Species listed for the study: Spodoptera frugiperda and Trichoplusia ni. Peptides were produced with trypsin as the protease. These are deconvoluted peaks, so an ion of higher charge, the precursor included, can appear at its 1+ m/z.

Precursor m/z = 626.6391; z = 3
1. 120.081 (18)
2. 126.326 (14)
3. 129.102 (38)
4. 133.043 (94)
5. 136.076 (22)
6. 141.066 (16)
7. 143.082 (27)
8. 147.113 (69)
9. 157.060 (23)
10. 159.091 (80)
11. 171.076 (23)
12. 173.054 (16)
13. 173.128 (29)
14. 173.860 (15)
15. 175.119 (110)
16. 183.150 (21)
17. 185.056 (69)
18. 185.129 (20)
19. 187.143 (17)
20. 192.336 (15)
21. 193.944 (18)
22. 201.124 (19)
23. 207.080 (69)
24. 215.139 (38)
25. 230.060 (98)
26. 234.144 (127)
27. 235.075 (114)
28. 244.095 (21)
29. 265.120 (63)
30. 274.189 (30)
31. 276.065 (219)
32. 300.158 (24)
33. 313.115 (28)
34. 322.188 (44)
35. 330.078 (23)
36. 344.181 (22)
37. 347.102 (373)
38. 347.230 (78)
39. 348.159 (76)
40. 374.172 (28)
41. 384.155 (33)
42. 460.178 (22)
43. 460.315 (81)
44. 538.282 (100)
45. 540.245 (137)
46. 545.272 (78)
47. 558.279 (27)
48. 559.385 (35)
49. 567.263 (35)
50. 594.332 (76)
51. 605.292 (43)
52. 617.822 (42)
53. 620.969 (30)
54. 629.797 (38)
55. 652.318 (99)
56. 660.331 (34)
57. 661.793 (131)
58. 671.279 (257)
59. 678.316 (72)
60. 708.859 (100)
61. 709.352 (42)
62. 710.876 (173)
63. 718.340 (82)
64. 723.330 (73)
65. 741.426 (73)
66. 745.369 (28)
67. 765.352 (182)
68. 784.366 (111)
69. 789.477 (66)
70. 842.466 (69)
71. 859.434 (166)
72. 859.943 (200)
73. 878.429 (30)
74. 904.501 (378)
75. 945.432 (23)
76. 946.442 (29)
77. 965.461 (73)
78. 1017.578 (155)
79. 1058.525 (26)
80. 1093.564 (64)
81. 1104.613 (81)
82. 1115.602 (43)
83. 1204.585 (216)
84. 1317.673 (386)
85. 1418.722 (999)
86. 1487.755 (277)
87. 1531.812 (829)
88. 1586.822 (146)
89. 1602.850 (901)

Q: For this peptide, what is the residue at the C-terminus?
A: R, arginine.

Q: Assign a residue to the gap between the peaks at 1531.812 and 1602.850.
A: That is a gap of 71.038, so it matches alanine (A) (residue mass 71.037).

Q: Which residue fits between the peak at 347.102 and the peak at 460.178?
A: Gap 113.076: leucine or isoleucine (L/I), residue mass 113.084.

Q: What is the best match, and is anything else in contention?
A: C(cam)DALTLELAEQESSRR
P(correct): 99%

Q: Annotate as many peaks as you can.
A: 133.043 a1, 175.119 y1, 185.129 int(AL), 187.143 int(LT-CO), 215.139 int(LT), 276.065 b2, 344.181 int(TLE), 347.102 b3, 460.178 b4, 538.282 y9++, 620.969 parent-NH3+++, 745.369 y6-NH3, 859.434 y15++, 859.943 y15++ M+1, 945.432 y8-NH3, 1058.525 y9-NH3, 1204.585 y10, 1317.673 y11, 1418.722 y12, 1531.812 y13, 1602.850 y14